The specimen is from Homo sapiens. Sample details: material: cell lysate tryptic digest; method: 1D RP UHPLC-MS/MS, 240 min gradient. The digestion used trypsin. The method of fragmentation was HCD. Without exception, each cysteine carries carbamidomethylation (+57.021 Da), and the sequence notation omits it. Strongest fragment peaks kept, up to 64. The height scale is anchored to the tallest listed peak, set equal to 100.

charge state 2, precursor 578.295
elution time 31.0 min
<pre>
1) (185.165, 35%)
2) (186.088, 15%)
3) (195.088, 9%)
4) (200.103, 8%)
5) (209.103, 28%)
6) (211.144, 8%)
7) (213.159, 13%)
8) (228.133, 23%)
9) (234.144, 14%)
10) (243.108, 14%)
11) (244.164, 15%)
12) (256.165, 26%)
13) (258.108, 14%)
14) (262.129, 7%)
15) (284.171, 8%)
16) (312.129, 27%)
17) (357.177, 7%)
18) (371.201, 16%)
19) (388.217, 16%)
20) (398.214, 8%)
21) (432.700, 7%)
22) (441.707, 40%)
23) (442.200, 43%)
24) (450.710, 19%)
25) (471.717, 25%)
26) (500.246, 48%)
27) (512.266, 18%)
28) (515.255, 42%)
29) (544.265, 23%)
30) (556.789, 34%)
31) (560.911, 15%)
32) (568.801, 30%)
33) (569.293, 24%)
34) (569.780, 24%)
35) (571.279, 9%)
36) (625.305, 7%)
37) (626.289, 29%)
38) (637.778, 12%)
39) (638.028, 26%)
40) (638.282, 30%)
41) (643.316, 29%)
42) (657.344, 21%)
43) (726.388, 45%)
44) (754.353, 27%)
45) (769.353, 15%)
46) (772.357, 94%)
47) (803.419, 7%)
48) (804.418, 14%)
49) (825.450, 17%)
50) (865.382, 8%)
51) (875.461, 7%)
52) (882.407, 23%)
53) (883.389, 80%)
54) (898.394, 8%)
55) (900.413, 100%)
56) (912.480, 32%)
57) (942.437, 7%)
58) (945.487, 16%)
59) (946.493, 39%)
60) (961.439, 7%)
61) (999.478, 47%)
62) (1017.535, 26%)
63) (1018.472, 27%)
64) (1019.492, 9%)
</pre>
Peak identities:
QG internal	186.088
VQ internal	228.133
y2	234.144
b2	256.165
QE internal	258.108
SHS internal	312.129
VQE internal	357.177
y3	371.201
y8-18(2+)	441.707
y8-17(2+)	442.200
y8(2+)	450.710
y9(2+)	500.246
y5	515.255
precursor-18(2+)	569.293
precursor-17(2+)	569.780
y6-18	625.305
y6-17	626.289
y6	643.316
y7-18	754.353
y7	772.357
y8-18	882.407
y8-17	883.389
y8	900.413
y9	999.478
Likeliest peptide: (carb)-LVQEQGSHSK (99%)
Molecular formula: C47H78N16O18
Theoretical neutral mass: 1154.5680 Da
Explained intensity: 54%
Bond coverage: 7 of 9
Species: Homo sapiens
Precursor neutral mass: 1154.575 Da
Residues the ladder does not order: G6-S7, S9-K10